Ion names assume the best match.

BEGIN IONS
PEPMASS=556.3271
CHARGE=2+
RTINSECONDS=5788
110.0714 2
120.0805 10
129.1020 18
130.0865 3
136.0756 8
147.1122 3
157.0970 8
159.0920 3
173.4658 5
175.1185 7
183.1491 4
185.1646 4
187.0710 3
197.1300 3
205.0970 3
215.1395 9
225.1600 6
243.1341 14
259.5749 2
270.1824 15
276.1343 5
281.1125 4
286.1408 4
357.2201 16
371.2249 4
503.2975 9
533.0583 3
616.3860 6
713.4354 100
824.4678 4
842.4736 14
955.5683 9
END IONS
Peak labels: {"y1+": 175.12, "y4+": 503.30, "y5+": 616.39, "y6+": 713.44, "y6++": 357.22, "y7+": 842.47, "y8+": 955.57, "b2+": 157.10, "b3+": 270.18, "y7-H2O+": 824.47, "a2+": 129.10, "internal-LT-H2O": 197.13, "internal-LT": 215.14, "internal-LE": 243.13}
Best match: GVLEPLTNLR 0.99
Modifications: none | Share of listed intensity explained: 75% | Cleavages seen: 6 of 9 | Protein: Protein TANC1 (TANC1, Q9C0D5) | Measured neutral mass: 1110.640 Da

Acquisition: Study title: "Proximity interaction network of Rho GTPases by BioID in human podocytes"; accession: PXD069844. The sample is from Homo sapiens. Sample details: material: immortalized podocytes, streptavidin pulldown; treatment: BioID bait Rac1; genotype: nucleotide-free mutant. Protease: trypsin. These spectra were measured on Orbitrap Fusion.